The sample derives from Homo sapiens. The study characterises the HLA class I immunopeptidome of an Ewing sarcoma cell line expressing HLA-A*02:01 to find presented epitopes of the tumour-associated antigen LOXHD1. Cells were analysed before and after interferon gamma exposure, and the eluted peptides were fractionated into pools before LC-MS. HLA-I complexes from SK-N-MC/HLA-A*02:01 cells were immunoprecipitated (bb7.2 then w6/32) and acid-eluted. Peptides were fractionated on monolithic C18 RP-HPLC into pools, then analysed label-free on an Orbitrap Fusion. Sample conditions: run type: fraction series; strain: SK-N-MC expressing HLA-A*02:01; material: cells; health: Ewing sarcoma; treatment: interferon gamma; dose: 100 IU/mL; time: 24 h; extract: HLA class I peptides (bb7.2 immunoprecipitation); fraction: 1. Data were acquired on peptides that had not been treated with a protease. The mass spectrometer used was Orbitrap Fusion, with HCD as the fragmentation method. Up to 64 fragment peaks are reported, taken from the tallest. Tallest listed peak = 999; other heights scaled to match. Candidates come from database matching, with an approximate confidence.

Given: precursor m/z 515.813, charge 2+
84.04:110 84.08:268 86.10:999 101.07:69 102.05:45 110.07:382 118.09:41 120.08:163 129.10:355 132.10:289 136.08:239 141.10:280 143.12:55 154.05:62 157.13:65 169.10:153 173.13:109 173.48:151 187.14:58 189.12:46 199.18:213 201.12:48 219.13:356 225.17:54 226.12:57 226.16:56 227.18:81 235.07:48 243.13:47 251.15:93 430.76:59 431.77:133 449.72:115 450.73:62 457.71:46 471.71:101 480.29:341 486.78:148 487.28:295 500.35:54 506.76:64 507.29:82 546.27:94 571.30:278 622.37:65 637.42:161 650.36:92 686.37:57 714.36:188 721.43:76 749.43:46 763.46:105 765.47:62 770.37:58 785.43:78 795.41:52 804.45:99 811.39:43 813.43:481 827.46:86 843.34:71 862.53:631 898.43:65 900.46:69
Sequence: APPQHLIRV (confident, 99%)
PTMs: none
Elemental formula: C47H79N15O11
Calculated mass: 1029.6083 Da
Share of listed intensity explained: 37%
Bonds covered: 6 of 8
Protein match: Cellular tumor antigen p53 (TP53, P04637)
Protein's organism: Homo sapiens
Measured neutral mass: 1029.611 Da
Explained peaks: {"84.04": "immonium Q-NH3", "86.10": "immonium L/I", "101.07": "immonium Q", "110.07": "immonium H", "118.09": "y1", "141.10": "a2", "169.10": "b2", "431.77": "y7++", "480.29": "y8++", "500.35": "y4", "507.29": "precursor-NH3++", "637.42": "y5", "765.47": "y6", "862.53": "y7"}